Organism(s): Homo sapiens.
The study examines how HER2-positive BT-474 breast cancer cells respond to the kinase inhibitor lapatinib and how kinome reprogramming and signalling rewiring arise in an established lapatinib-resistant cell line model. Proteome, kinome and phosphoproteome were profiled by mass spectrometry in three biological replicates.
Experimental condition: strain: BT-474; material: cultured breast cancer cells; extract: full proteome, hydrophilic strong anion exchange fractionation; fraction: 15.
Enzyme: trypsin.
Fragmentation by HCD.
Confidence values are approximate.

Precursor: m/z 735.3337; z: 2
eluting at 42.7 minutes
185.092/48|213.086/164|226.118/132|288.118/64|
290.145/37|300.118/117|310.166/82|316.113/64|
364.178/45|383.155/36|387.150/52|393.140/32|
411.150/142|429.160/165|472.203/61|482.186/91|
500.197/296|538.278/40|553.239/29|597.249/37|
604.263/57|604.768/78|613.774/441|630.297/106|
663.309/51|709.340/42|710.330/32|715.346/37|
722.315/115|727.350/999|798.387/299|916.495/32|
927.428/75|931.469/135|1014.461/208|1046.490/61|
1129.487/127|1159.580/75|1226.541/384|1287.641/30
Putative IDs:
  (carb)-TVPDSEAPPGWDR: 0.99
Elemental formula: C63H92N18O23
Explained intensity: 78%
Taxon: Homo sapiens
Labelled peaks: y2 at 290.145, y5 at 630.297, y6 at 727.350, y6²⁺ at 364.178, y7 at 798.387, y8 at 927.428, y9 at 1014.461, y10 at 1129.487, y11 at 1226.541, y11²⁺ at 613.774, y12²⁺ at 663.309, y6-H2O at 709.340, y6-NH3 at 710.330, y11-H2O²⁺ at 604.768, b2-H2O at 226.118, internal PD-CO at 185.092, internal PD at 213.086, internal SEA at 288.118, internal PDS at 300.118, internal PDSE at 429.160, internal PDSEA at 500.197, internal PPGWD at 553.239, internal PDSEAP at 597.249